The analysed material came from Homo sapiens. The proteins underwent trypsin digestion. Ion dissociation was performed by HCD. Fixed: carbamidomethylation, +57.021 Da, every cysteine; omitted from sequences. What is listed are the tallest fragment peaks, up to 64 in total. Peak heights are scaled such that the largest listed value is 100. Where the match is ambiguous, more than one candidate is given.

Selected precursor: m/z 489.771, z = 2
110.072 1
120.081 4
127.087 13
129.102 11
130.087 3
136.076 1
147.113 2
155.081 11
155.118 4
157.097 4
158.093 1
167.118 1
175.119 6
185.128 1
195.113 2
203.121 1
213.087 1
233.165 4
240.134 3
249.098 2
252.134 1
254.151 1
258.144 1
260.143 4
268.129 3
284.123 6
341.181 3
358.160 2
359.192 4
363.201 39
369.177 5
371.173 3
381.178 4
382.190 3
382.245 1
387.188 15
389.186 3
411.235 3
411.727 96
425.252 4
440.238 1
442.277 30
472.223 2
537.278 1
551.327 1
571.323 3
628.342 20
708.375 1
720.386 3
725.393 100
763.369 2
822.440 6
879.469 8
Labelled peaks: 175.119 [y1 +R], 442.277 [y4 +PGL], 571.323 [y5 +Q[Deamidated]], 628.342 [y6 +G], 725.393 [y7 +P], 363.201 [y7 2+], 822.440 [y8 +P], 411.727 [y8 2+], 879.469 [y9 +G], 440.238 [y9 2+], 157.097 [b2 +VG], 254.151 [b3 +P], 158.093 [y1-NH3], 425.252 [y4-NH3], 708.375 [y7-NH3], 129.102 [a2], 127.087 [int GP-CO], 155.081 [int GP], 167.118 [int PP-CO], 195.113 [int PP], 252.134 [int GPP], 284.123 [int PGQ[Deamidated]], 381.178 [int PPGQ[Deamidated]]
Top hit: VGPPGQ[Deamidated]PGLR
Estimated confidence: high
Close rivals: none
Modifications: deamidation on Q6 | Elemental formula: C43H71N13O13 | Calculated mass: 977.5294 Da | Bond coverage: 7 of 9 | Measured neutral mass: 977.527 Da